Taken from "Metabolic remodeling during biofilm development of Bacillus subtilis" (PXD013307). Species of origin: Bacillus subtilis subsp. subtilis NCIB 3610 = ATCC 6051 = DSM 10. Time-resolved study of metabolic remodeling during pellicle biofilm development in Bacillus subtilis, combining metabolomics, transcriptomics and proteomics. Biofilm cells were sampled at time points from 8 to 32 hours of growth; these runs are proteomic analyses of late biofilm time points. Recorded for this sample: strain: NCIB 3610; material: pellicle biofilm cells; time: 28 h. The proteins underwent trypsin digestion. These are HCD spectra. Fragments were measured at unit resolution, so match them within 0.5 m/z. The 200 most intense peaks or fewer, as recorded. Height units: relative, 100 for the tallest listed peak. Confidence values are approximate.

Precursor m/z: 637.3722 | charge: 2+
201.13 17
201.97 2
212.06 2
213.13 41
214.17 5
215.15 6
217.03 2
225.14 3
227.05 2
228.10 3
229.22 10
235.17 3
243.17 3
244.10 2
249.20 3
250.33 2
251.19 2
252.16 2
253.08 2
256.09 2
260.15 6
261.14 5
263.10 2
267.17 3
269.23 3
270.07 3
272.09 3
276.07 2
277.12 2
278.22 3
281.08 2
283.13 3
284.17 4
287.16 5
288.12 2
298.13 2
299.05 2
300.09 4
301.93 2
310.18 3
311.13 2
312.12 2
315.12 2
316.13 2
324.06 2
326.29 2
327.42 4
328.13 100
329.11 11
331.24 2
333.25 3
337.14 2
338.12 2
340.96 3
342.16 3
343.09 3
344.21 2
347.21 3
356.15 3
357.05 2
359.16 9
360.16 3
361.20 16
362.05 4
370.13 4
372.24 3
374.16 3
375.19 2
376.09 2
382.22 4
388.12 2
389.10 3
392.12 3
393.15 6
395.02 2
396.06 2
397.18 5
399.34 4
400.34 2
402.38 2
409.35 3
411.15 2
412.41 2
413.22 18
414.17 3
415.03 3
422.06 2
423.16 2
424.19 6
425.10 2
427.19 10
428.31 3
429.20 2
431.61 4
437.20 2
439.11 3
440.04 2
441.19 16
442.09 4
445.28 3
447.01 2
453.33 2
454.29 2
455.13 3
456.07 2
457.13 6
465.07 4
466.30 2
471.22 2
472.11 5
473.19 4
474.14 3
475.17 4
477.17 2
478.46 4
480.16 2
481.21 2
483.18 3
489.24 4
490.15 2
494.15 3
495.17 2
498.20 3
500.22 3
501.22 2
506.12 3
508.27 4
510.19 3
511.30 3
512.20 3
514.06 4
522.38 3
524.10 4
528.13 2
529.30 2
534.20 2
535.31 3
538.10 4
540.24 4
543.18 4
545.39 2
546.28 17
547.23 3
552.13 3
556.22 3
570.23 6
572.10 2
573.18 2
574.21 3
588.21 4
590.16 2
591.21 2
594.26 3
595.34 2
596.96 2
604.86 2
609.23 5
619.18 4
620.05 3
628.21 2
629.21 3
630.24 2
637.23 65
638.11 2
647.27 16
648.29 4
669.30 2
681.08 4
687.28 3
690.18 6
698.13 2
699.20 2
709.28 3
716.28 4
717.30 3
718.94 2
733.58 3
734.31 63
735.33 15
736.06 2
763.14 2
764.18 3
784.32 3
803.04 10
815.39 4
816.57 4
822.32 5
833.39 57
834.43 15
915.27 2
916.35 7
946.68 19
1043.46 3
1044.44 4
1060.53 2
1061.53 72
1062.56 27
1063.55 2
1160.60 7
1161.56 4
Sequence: IVDIVSTGQTLK
Reliability: almost certain
Alternatives: nothing close
Calculated mass: 1272.7289 Da | Error: +0.7 ppm | Matched intensity: 47% | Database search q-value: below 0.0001 | Protein match: ATP phosphoribosyltransferase (hisG, O34520) | Protein positions: 154-165 | Organism: Bacillus subtilis | Precursor neutral mass: 1272.730 Da | Residues the ladder does not order: L11-K12
Peak assignments: 213.13 b2+; 260.15 y2+; 328.13 b3+; 359.16 y7-H2O++ or y7-NH3++; 361.20 y3+; 362.05 y3+ isotope; 413.22 a4+; 441.19 b4+; 442.09 b4+ isotope; 489.24 y4+; 546.28 y5+; 547.23 y5+ isotope; 647.27 y6+; 648.29 y6+ isotope; 734.31 y7+; 735.33 y7+ isotope; 815.39 y8-H2O+; 833.39 y8+; 834.43 y8+ isotope; 946.68 y9+; 1061.53 y10+; 1062.56 y10+ isotope; 1160.60 y11+; 1161.56 y11+ isotope